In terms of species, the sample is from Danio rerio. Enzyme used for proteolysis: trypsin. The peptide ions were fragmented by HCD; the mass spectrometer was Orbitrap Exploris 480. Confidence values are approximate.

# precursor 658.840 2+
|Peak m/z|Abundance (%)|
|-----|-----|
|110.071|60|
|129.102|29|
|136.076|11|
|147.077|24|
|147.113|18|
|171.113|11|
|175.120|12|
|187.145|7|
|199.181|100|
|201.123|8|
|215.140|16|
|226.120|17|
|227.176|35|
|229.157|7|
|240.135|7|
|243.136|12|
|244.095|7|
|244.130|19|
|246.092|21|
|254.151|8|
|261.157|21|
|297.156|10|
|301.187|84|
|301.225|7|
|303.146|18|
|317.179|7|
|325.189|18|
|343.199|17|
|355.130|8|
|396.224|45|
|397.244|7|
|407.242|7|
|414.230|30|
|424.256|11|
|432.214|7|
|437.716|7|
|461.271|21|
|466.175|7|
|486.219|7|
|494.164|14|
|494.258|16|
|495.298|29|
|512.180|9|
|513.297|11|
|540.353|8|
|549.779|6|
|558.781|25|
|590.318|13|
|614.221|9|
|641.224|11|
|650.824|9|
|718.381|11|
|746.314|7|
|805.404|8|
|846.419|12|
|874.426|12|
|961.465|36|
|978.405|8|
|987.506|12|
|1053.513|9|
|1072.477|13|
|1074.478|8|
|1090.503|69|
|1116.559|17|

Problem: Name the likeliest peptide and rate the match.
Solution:
  IIEDQQESINK (prob. 99%)

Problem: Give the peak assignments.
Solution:
m/z 129.102: y1-H2O
m/z 147.113: y1
m/z 199.181: a2
m/z 227.176: b2
m/z 244.130: y2-NH3
m/z 261.157: y2
m/z 461.271: y4
m/z 486.219: int(IEDQ)
m/z 590.318: y5
m/z 718.381: y6
m/z 961.465: y8
m/z 1072.477: y9-H2O
m/z 1090.503: y9

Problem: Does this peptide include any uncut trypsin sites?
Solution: It has none.

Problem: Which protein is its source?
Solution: Lupus La protein isoform X1 (ssb, A0AC58JQB7), residues 400 to 410.